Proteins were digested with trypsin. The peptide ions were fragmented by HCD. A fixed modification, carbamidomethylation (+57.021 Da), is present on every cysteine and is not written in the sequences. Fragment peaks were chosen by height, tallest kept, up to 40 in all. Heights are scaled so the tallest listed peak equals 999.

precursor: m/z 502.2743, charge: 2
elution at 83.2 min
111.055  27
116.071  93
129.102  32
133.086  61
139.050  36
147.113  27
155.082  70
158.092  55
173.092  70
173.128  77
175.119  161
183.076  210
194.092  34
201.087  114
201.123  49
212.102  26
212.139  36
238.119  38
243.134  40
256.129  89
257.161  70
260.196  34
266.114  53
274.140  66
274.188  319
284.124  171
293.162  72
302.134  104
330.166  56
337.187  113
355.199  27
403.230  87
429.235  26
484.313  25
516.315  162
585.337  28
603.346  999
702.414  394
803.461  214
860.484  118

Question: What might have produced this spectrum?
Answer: [Acetyl]-TGTVSLEVR 99%

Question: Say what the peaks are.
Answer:
y5 603.346
y6 702.414
y2 274.188
y7 803.461
b2-H2O 183.076
b3-H2O 284.124
y4 516.315
y1 175.119
y8 860.484
b2 201.087
b3 302.134
a1 116.071
y3 403.230
int TV-CO 173.128
y2-NH3 257.161
a2 173.092
a3 274.140
int SLE 330.166
y1-NH3 158.092
int TV 201.123
int LE 243.134
y5-H2O 585.337
int VSLE 429.235

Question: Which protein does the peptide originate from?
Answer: Fatty acid synthase (FASN, P49327), residues 928 to 936.